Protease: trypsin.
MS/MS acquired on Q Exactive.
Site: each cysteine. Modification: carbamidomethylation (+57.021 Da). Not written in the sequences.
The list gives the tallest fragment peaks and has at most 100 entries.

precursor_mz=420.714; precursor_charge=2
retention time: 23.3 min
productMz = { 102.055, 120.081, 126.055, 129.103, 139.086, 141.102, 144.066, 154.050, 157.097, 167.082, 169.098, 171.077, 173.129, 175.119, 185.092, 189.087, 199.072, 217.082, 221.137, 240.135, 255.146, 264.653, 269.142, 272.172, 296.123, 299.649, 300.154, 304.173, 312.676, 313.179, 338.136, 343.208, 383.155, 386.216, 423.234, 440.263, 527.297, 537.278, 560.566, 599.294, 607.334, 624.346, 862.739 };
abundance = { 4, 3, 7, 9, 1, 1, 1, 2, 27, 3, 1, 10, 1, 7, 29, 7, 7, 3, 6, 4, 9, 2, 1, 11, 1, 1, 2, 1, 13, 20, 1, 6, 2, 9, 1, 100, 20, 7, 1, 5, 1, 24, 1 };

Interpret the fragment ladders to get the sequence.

Precursor at m/z 420.714 and 2+, hence neutral mass 839.413 Da.

y ions read from the C-terminal end; the starting point is water plus a proton (19.018):
y1 175.119: +156.101 = R
y2 272.172: +97.053 = P
y3 343.208: +71.036 = A
y4 440.263: +97.055 = P
y5 527.297: +87.034 = S
y6 624.346: +97.049 = P
MH+ - last y ion: 216.07 = a gap (could be D + T, or E + S, in either order)

From these steps alone: [216.07]PSPAPR.

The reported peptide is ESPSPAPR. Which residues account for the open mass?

Gap 216.07 -> ES (216.075)
Whole peptide: calculated 839.414 Da, measured 839.413.

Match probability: 0.99
Annotation:
440.263 → y4
185.092 → internal-SP
157.097 → internal-SP-28
624.346 → y6
527.297 → y5
312.676 → y6^2+
272.172 → y2
255.146 → y2-17
189.087 → a2
175.119 → y1
199.072 → b2-18
343.208 → y3
102.055 → a1
217.082 → b2
167.082 → internal-SP-18
383.155 → b4-18
169.098 → internal-PA
141.102 → internal-PA-28
296.123 → b3-18
423.234 → y4-17